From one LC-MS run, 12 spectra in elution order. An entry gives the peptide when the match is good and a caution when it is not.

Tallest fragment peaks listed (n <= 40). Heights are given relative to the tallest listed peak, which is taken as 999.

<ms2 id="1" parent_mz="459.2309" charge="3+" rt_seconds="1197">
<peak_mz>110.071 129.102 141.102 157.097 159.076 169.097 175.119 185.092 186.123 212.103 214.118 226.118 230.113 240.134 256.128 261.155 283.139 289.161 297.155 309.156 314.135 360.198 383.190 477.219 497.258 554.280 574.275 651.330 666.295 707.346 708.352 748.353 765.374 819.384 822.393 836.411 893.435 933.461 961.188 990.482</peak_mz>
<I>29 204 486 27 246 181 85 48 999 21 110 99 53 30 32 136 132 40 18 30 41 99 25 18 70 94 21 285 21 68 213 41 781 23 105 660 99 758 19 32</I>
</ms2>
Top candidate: [Carbamidomethyl]-GVSAAPAGGPGHANR (moderate)
Marked peaks:
y1+: 175.119
y2+: 289.161
y3+: 360.198
y4+: 497.258
y5+: 554.280
y6+: 651.330
y7+: 708.352
y8+: 765.374
y8++: 383.190
y9+: 836.411
y10+: 933.461
b2+: 214.118
y8-NH3+: 748.353
y9-NH3+: 819.384
b3-H2O+: 283.139
b9-H2O+: 707.346
a2+: 186.123
int(AP-CO): 141.102
int(SA): 159.076
int(AP): 169.097
int(GGP): 212.103
int(PAG): 226.118
int(SAA): 230.113
int(AAP): 240.134
int(APAG): 297.155
int(PGHAN): 477.219
H immonium: 110.071

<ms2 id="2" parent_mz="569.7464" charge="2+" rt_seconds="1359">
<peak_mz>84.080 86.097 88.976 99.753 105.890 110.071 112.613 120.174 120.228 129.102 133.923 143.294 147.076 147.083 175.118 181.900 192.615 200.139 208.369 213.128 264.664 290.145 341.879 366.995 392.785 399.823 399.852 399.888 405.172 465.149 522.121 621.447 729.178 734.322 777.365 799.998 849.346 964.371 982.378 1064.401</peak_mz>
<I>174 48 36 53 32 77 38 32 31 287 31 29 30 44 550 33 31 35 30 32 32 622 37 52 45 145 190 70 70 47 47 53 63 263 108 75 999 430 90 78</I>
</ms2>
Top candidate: AKWPNDDDR and a sodium ion in place of a proton (+21.982 Da), position not fixed by the fragments (moderate)
Marked peaks:
y1+: 175.118
y2+: 290.145
y3+: 405.172
b2+: 200.139
b6+: 734.322
b7+: 849.346
b8+: 964.371
K-NH3 immonium: 84.080

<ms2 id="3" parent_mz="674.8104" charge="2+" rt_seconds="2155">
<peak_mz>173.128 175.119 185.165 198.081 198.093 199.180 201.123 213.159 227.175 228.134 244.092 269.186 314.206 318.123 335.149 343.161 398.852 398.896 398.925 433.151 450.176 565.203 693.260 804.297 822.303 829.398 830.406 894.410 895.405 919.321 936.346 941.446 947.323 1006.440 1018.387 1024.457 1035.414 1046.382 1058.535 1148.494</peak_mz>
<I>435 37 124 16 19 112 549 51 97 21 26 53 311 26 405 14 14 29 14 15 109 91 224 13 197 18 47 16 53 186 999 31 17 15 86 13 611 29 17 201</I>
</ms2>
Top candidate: SLLVNEQDDC[Carbamidomethyl]R (very high)
Marked peaks:
y1+: 175.119
y2+: 335.149
y3+: 450.176
y4+: 565.203
y5+: 693.260
y6+: 822.303
y7+: 936.346
y8+: 1035.414
y9+: 1148.494
b2+: 201.123
b3+: 314.206
y2-NH3+: 318.123
y3-NH3+: 433.151
y6-H2O+: 804.297
y7-NH3+: 919.321
y8-NH3+: 1018.387
a2+: 173.128
int(LV-CO): 185.165
int(LL-CO): 199.180
int(LV): 213.159
int(LL): 227.175
int(NE): 244.092
int(VNE): 343.161

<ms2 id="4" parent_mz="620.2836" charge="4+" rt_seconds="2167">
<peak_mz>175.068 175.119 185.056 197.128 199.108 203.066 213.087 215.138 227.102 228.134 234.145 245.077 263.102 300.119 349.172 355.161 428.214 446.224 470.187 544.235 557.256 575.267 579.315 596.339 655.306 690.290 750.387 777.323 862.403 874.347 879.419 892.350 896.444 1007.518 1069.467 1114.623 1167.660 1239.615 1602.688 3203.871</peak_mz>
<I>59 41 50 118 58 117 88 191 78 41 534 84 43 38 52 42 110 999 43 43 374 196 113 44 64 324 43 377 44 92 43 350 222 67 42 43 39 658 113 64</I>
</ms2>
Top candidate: EIKPEQDGKLEN[Deamidated]GFDSDEPDSK (high)
Marked peaks:
y2+: 234.145
y3+: 349.172
y4+: 446.224
y5+: 575.267
y6+: 690.290
y7+: 777.323
y8+: 892.350
y4-H2O+: 428.214
y5-H2O+: 557.256
y8-H2O+: 874.347
b5-H2O+: 579.315
b8-H2O+: 879.419
b9-H2O+: 1007.518
a2+: 215.138
int(DS-H2O): 185.056
int(PE-CO): 199.108
int(DS): 203.066
int(PD): 213.087
int(PE): 227.102
int(EN[Deamidated]): 245.077
int(FD): 263.102
int(PDS): 300.119
int(PEQ): 355.161
int(PEQD): 470.187
int(PEQDGK): 655.306

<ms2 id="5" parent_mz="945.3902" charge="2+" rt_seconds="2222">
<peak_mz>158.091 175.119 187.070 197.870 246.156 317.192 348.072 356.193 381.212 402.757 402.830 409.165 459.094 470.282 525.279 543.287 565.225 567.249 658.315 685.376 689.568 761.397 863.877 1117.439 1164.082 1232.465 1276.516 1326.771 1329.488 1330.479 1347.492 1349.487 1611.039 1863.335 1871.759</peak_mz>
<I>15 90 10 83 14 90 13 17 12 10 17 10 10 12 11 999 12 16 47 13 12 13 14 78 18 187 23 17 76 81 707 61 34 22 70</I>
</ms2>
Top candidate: EGLSQSYTNDDDPEAAR and a sodium ion in place of a proton (+21.982 Da), position not fixed by the fragments (low)
Marked peaks:
y1+: 175.119
y2+: 246.156
y3+: 317.192
y5+: 543.287
y6+: 658.315
b2+: 187.070
b10+: 1117.439
b11+: 1232.465
b12+: 1347.492
y1-NH3+: 158.091
y5-H2O+: 525.279
b12-H2O+: 1329.488

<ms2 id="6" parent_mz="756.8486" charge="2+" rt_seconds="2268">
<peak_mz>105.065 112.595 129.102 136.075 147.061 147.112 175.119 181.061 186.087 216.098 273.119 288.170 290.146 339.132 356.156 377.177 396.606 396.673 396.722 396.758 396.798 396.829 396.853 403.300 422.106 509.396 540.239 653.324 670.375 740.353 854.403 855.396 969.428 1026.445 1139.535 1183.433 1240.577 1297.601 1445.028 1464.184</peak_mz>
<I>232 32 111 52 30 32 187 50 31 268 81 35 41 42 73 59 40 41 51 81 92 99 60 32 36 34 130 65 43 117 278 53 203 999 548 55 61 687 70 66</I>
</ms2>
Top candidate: SQGTLGN[Deamidated]NSIYSDR (high); else SQGTLGNN[Deamidated]SIYSDR (very low)
Too few site-determining ions to place the modification firmly.
Marked peaks under the best match:
y1+: 175.119
y2+: 290.146
y3+: 377.177
y4+: 540.239
y5+: 653.324
y6+: 740.353
y7+: 854.403
y8+: 969.428
y9+: 1026.445
y10+: 1139.535
y11+: 1240.577
y12+: 1297.601
b2+: 216.098
b3+: 273.119
b4-H2O+: 356.156
int(QG): 186.087
Y immonium: 136.075

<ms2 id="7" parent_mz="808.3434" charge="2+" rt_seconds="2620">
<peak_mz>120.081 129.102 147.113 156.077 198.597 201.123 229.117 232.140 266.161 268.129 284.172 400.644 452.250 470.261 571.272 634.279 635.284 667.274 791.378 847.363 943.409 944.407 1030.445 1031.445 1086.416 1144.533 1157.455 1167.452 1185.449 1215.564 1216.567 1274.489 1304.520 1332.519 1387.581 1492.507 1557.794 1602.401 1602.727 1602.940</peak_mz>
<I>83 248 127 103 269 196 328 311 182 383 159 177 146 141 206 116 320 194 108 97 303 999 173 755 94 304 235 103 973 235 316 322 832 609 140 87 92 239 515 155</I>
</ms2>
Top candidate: VEIGMDC[Carbamidomethyl]AASEFHK, carrying a sodium ion in place of a proton (+21.982 Da) at an undetermined site (low)
Marked peaks:
y1+: 147.113
y2+: 284.172
y9+: 1086.416
y11+: 1274.489
y12+: 1387.581
b2+: 229.117
b11+: 1185.449
b12+: 1332.519
y1-H2O+: 129.102
y2-H2O+: 266.161
b11-H2O+: 1167.452
a2+: 201.123
a11+: 1157.455
a12+: 1304.520
F immonium: 120.081

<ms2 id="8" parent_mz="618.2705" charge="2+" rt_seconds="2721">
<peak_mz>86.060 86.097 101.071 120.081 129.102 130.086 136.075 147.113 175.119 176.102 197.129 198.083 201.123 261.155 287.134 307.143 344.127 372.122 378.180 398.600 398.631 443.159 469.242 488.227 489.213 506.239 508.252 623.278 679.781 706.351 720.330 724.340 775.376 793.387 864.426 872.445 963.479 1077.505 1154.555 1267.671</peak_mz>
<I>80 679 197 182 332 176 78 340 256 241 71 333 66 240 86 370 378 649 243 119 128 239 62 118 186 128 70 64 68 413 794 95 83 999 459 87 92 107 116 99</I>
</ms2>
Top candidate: C[Pyro-carbamidomethyl]EVASSIQAC[Carbamidomethyl]K (moderate)
Marked peaks:
y1+: 147.113
y2+: 307.143
y3+: 378.180
y4+: 506.239
y6+: 706.351
y7+: 793.387
y8+: 864.426
b3+: 372.122
b4+: 443.159
y1-H2O+: 129.102
y1-NH3+: 130.086
y4-H2O+: 488.227
y4-NH3+: 489.213
y7-H2O+: 775.376
a3+: 344.127
int(SI): 201.123
L/I immonium: 86.097
Q immonium: 101.071

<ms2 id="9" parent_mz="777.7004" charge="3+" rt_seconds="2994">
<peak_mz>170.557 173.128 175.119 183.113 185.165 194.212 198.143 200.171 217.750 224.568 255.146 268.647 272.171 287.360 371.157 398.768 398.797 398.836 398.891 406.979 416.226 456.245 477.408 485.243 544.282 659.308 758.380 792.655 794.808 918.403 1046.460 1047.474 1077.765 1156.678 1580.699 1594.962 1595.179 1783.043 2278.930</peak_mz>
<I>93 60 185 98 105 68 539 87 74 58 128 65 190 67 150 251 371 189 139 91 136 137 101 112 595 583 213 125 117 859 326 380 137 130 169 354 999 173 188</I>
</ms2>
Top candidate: GPTDIISN[Deamidated]GQTTVQC[Carbamidomethyl]VDQGSPR (high)
Marked peaks:
y1+: 175.119
y2+: 272.171
y4+: 416.226
y5+: 544.282
y6+: 659.308
y7+: 758.380
y8+: 918.403
y9+: 1046.460
b4+: 371.157
y2-NH3+: 255.146

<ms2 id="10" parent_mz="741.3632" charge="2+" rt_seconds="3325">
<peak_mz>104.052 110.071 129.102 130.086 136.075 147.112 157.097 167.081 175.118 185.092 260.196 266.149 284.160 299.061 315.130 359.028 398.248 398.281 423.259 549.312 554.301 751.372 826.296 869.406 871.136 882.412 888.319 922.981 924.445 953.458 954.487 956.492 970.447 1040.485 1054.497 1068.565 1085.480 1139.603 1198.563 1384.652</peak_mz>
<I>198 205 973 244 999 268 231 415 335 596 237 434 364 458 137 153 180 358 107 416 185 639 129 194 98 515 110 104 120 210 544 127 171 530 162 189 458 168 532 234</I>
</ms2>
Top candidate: PSVLDTGEEMYIK (very high)
Marked peaks:
y1+: 147.112
y2+: 260.196
y3+: 423.259
y4+: 554.301
y7+: 869.406
y8+: 970.447
y9+: 1085.480
y10+: 1198.563
y12+: 1384.652
b2+: 185.092
b3+: 284.160
y1-H2O+: 129.102
y1-NH3+: 130.086
b2-H2O+: 167.081
b3-H2O+: 266.149
a2+: 157.097
M immonium: 104.052
Y immonium: 136.075

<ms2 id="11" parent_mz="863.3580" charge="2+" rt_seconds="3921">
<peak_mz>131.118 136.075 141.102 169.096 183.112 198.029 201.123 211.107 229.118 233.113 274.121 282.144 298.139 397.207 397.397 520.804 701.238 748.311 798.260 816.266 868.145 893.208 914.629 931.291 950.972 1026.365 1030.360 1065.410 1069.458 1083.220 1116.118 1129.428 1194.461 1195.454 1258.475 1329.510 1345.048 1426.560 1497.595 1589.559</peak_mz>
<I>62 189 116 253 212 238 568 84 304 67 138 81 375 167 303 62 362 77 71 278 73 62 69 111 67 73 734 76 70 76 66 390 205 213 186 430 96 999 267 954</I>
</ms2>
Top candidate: EVAPAEVVDDGMEEVD with a sodium ion in place of a proton (+21.982 Da) (unlocalised) (high)
Marked peaks:
y2+: 233.113
y6+: 701.238
y7+: 816.266
y8+: 931.291
y9+: 1030.360
y10+: 1129.428
y11+: 1258.475
y12+: 1329.510
y13+: 1426.560
y14+: 1497.595
b2+: 229.118
b4+: 397.207
y7-H2O+: 798.260
b2-H2O+: 211.107
b3-H2O+: 282.144
a2+: 201.123
int(AP-CO): 141.102
int(AP): 169.096
int(PAE): 298.139

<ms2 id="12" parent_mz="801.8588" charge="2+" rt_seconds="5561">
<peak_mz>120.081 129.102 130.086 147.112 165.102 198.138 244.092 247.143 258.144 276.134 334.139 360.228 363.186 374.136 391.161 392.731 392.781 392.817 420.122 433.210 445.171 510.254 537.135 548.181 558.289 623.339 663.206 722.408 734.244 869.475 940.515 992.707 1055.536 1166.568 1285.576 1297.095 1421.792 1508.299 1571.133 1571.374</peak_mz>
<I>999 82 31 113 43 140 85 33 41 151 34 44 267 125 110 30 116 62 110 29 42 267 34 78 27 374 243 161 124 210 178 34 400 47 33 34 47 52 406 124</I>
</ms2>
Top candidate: C[Pyro-carbamidomethyl]EFQDAFVLFSEK (moderate)
Marked peaks:
y1+: 147.112
y3+: 363.186
y4+: 510.254
y5+: 623.339
y6+: 722.408
y7+: 869.475
y8+: 940.515
y9+: 1055.536
b3+: 420.122
b4+: 548.181
b5+: 663.206
b6+: 734.244
y1-H2O+: 129.102
y1-NH3+: 130.086
y2-H2O+: 258.144
y10-NH3+: 1166.568
int(QD): 244.092
int(FV): 247.143
int(FQ): 276.134
int(DAF): 334.139
int(FVL): 360.228
int(FQD): 391.161
int(DAFV): 433.210
F immonium: 120.081

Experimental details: Sample from Schistosoma mansoni. Reanalysis of shotgun proteomics data from dissected esophageal fragments of adult Schistosoma mansoni worms, aimed at characterising esophageal gland proteins (such as MEG proteins) as potential vaccine antigens. The original design compared esophageal fragments with the posterior male body as a reference proteome. Sample details: material: esophageal fragment of adult worm; time: adult, 45 days after mouse infection. The protease here was trypsin. MS/MS acquired on Q Exactive HF.